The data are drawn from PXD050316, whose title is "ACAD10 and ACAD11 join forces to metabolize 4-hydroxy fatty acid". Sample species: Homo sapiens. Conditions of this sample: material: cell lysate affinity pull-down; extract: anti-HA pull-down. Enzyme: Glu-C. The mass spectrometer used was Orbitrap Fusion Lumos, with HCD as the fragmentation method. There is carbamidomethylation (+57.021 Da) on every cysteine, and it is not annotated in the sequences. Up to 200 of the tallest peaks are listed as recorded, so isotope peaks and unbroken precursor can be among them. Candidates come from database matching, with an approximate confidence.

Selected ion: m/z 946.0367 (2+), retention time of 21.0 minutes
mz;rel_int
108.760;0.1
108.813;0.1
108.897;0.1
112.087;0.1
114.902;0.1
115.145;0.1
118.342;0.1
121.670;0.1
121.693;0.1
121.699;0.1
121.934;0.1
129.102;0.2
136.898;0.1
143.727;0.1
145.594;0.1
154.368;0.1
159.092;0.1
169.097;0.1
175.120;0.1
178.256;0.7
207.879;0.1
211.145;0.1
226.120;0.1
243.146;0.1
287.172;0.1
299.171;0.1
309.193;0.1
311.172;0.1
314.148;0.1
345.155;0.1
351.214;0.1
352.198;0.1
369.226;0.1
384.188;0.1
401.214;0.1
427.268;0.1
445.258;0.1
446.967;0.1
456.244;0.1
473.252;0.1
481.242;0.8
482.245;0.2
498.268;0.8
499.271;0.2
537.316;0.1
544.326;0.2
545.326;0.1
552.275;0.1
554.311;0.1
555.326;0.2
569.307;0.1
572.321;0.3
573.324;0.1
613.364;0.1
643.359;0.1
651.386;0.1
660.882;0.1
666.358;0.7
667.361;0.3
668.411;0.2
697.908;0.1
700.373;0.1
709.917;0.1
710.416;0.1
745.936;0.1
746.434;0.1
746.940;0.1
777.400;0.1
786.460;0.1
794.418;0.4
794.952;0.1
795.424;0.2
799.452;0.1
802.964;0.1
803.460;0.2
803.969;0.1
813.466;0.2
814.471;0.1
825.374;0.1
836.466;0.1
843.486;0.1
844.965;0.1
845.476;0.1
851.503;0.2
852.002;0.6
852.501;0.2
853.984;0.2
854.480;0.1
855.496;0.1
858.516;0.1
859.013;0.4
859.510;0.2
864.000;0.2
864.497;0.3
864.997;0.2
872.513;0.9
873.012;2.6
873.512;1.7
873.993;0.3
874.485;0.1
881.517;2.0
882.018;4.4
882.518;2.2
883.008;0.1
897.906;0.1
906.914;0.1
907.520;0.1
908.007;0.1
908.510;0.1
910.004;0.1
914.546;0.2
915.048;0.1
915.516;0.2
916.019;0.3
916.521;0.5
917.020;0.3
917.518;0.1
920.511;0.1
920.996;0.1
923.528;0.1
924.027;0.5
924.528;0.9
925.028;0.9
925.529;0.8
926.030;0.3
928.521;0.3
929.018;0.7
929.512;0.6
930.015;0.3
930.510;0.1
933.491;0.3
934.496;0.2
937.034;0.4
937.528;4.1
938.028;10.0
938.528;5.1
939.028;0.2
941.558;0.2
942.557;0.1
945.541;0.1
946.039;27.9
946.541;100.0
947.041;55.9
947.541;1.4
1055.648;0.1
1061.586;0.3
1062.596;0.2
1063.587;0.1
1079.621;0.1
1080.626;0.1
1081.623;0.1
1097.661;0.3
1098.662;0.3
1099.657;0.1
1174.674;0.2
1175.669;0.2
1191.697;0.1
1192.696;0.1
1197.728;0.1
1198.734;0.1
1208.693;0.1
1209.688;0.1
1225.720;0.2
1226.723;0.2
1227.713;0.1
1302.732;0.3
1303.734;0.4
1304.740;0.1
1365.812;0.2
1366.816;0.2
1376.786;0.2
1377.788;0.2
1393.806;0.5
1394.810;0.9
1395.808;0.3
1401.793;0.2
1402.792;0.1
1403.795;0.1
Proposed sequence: KGTWVQLKRQPAPPRE
How sure: secure, 99%
Alternative assignments: none
Modifications: none
Chemical formula: C85H139N27O22
Theoretical neutral mass: 1890.0588 Da
Error: +0.0 ppm
Precursor neutral mass: 1890.059 Da
Stretches of unproven order: K1-T3, P14-R15
Annotated peaks:
112.087 → imm(R-NH3)
159.092 → imm(W)
169.097 → b2-NH3
287.172 → b3
345.155 → internal GTW
351.214 → internal PPR
384.188 → y3-NH3
401.214 → y3
445.258 → a4
473.252 → b4
481.242 → y4-NH3
482.245 → y4-NH3 isotope
498.268 → y4
499.271 → y4 isotope
544.326 → a5
545.326 → a5 isotope
552.275 → y5-NH3
554.311 → b5-H2O
569.307 → y5
572.321 → b5
573.324 → b5 isotope
613.364 → b10++
666.358 → y6
667.361 → y6 isotope
700.373 → b6
709.917 → y12++
745.936 → b13++
746.434 → b13++ isotope
746.940 → b13++ 2nd isotope
794.418 → y7
795.424 → y7 isotope
802.964 → y13++
813.466 → b7
814.471 → b7 isotope
844.965 → y14-NH3++
864.000 → b15-NH3++
864.497 → b15-NH3++ isotope
864.997 → b15-NH3++ 2nd isotope
872.513 → b15++
924.528 → b8-NH3
925.529 → b8-NH3 isotope
933.491 → y8-NH3
934.496 → y8-NH3 isotope
937.034 → precursor-H2O++
937.528 → precursor-NH3++
941.558 → b8
942.557 → b8 isotope
946.039 → precursor++
1061.586 → y9-NH3
1062.596 → y9-NH3 isotope
1097.661 → b9
1098.662 → b9 isotope
1099.657 → b9 2nd isotope
1174.674 → y10-NH3
1175.669 → y10-NH3 isotope
1191.697 → y10
1197.728 → a10
1198.734 → a10 isotope
1208.693 → b10-NH3
1209.688 → b10-NH3 isotope
1225.720 → b10
1226.723 → b10 isotope
1302.732 → y11-NH3
1303.734 → y11-NH3 isotope
1304.740 → y11-NH3 2nd isotope
1365.812 → a12
1366.816 → a12 isotope
1376.786 → b12-NH3
1377.788 → b12-NH3 isotope
1393.806 → b12
1401.793 → y12-NH3
1402.792 → y12-NH3 isotope
1403.795 → y12-NH3 2nd isotope